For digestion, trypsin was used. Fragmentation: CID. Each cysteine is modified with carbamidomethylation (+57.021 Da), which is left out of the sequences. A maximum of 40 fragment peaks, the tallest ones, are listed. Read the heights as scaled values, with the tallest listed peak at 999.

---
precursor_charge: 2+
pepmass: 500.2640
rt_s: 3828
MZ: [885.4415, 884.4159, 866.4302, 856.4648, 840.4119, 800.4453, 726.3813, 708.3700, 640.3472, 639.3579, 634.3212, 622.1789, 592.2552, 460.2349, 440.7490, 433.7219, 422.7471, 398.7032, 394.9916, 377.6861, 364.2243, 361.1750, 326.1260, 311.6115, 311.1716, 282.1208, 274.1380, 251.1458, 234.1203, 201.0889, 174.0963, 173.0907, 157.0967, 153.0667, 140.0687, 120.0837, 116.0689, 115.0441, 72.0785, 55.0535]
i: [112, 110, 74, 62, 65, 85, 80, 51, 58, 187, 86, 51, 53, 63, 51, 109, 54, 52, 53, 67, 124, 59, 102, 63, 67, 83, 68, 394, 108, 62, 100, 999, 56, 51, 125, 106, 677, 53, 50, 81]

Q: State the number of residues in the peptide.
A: Residues: 10.

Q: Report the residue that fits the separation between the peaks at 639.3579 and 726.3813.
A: Spacing 87.0234 -> serine (S), residue mass 87.0320.

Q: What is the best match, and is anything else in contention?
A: LHIAGFSTGP [0.99]

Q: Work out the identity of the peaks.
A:
116.07 y1+
120.08 F immonium
173.09 y2+
174.10 y2+ isotope
251.15 b2+
274.14 y3+
311.17 b6-H2O++
361.18 y4+
364.22 b3+
433.72 b9-H2O++
639.36 b6+
708.37 b7-H2O+
726.38 b7+
866.43 b9-H2O+

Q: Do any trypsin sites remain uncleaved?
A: No, none.

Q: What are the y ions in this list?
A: y1, y2, y3 and y4.

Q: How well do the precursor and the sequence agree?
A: Calculated m/z: 500.2665; error: -5.1 ppm.